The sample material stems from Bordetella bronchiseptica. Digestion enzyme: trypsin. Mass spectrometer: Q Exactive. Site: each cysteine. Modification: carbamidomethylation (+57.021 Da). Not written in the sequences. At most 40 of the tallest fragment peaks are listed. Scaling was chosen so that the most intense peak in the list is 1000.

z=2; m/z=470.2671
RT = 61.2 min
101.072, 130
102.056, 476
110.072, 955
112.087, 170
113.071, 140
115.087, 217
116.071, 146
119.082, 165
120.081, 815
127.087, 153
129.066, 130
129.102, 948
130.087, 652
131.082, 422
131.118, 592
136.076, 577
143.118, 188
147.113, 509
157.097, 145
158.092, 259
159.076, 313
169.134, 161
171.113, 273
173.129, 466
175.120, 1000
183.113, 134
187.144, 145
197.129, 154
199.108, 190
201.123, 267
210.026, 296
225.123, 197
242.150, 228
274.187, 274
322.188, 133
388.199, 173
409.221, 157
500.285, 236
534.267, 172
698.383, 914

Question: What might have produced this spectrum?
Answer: LQPTPEVR, probability 0.99

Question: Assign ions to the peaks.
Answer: imm. Q (101.07), imm. E (102.06), imm. R-NH3 (112.09), y1-NH3 (158.09), y1 (175.12), b2-NH3 (225.12), b2 (242.15), y2 (274.19), y4 (500.29), y6 (698.38)

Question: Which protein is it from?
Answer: LysR substrate-binding domain protein (L490_0150, A0ABR4RJN3), residues 58 to 65.